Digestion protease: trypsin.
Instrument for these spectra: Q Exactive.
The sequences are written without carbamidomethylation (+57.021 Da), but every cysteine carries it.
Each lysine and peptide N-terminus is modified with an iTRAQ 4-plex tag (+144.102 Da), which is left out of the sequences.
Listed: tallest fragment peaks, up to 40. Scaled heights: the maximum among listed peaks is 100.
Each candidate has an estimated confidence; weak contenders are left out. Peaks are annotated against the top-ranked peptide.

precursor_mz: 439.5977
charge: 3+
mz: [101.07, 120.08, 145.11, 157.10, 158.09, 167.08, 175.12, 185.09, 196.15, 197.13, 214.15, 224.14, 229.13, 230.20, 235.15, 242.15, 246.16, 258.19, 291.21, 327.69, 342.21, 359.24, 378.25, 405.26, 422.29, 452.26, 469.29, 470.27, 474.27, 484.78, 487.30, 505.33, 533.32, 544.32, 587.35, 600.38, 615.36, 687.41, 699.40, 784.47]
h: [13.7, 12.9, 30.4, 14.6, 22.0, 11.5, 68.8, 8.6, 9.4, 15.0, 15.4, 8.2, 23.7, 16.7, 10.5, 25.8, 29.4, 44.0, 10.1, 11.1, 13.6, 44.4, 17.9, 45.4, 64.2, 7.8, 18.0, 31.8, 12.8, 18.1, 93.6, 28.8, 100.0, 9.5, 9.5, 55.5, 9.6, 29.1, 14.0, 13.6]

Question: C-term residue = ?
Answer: That is arginine (R).

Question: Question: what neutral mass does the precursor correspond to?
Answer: A neutral mass of 1315.771 Da follows from (m/z − 1.00728) × 3.

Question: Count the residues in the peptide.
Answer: Peptide length = 10 residues.

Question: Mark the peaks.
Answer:
  175.12 y1 +R
  246.16 y2 +A
  359.24 y3 +L
  487.30 y4 +Q
  600.38 y5 +I
  687.41 y6 +S
  784.47 y7 +P
  258.19 b1 +L
  405.26 b2 +F
  533.32 b3 +Q
  158.09 y1-NH3
  229.13 y2-NH3
  342.21 y3-NH3
  469.29 y4-H2O
  470.27 y4-NH3
  699.40 b5-H2O
  230.20 a1
  505.33 a3
  157.10 PS-CO internal
  167.08 PS-H2O internal
  185.09 PS internal
  214.15 IQ-CO internal
  242.15 IQ internal
  101.07 imm Q
  120.08 imm F
  145.11 cleaved tag

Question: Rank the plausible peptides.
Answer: LFQPSIQLAR - high

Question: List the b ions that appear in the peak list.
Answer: b1, b2 and b3.

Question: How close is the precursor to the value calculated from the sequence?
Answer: The theoretical value, m/z 439.5984, yields a relative error of -1.6 ppm.